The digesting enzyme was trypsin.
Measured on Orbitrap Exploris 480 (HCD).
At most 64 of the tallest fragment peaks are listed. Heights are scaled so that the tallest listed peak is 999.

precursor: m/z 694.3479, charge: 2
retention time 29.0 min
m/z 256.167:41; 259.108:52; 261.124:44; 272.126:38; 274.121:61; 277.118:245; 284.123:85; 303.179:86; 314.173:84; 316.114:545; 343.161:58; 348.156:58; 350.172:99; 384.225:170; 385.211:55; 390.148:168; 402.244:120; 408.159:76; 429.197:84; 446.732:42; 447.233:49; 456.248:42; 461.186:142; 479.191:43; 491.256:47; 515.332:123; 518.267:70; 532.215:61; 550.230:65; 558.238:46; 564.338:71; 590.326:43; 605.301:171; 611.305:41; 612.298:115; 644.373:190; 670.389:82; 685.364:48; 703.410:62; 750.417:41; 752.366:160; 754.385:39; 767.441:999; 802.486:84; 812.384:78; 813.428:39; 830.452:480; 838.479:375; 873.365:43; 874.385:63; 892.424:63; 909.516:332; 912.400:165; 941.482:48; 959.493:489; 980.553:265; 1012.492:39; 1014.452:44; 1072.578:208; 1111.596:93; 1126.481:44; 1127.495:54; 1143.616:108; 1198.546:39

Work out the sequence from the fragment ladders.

The neutral mass of the precursor (m/z 694.3479, 2+) is 1386.681 Da.

y series, reading in from the C-terminus, initial value water plus a proton (19.018):
y2 303.179: +284.161 = a gap that fits Q + R (order open)
y3 402.244: +99.065 = V
y4 515.332: +113.088 = L/I
y5 644.373: +129.041 = E
y6 830.452: +186.079 = W
y7 959.493: +129.041 = E
y8 1072.578: +113.085 = L/I
y9 1143.616: +71.038 = A
From the last y ion up to MH+: 244.07 = a gap that fits D + E, or M(+15.99) + P (order open)

Reading the b ions from the N-terminus, with a proton (1.007) as the start:
b? 316.114: +315.107 = a gap that fits E + W (order open)
b? 429.197: +113.083 = L/I
b? 558.238: +129.041 = E
b? 873.365: +315.127 = a gap that fits E + W (order open)

Putting the steps together: {244.07}ALEWELV{284.161}. This is not a full sequence. L = Leu or Ile.

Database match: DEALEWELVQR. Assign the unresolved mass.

The gap of 244.07 is DE, calculated 244.070.
The gap of 284.161 is QR, calculated 284.160.
The whole peptide comes to 1386.678 Da, against 1386.681 measured.

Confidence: 99%
Assignments: 303.179 (y2) | 314.173 (y5-NH3 2+) | 316.114 (b3) | 402.244 (y3) | 429.197 (b4) | 515.332 (y4) | 558.238 (b5) | 644.373 (y5) | 813.428 (y6-NH3) | 830.452 (y6) | 873.365 (b7) | 941.482 (y7-H2O) | 959.493 (y7) | 1072.578 (y8) | 1143.616 (y9)
Looks chimeric with: EFMAAAPPLIDGR/2 at m/z 694.35, with 277.118 (b2) | 408.159 (b3) | 550.230 (b5) | 670.389 (y6) | 767.441 (y7) | 838.479 (y8) | 909.516 (y9) | 980.553 (y10) | 1111.596 (y11)